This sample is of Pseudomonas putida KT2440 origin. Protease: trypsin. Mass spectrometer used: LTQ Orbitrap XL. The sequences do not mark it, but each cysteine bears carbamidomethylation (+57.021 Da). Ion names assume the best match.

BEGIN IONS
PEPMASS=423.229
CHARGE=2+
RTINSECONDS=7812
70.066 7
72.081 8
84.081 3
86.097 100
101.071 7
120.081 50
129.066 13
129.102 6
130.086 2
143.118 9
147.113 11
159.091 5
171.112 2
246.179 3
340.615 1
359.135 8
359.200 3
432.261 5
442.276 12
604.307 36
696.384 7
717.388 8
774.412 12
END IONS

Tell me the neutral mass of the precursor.
844.443 Da; that is (m/z − 1.00728) times 2.

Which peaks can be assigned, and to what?
72.08 [imm V]; 84.08 [imm K-NH3]; 86.10 [imm L/I]; 101.07 [a2]; 129.07 [b2]; 129.10 [y1-H2O]; 130.09 [y1-NH3]; 143.12 [int. GL-CO]; 147.11 [y1]; 159.09 [imm W]; 171.11 [int. GL]; 246.18 [y2]; 359.14 [int. GDW]; 359.20 [y6^2]; 432.26 [y3]; 604.31 [y5]; 717.39 [y6]; 774.41 [y7]

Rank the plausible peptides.
AGLGDWVK
How sure: 0.99

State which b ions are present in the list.
b2.

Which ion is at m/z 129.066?
That peak, m/z 129.066, is b2: the first 2 residues (AG), charge 1+.

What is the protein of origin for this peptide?
Ribosomal RNA large subunit methyltransferase K/L (rlmL, Q88L39), residues 285 to 292.

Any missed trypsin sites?
None.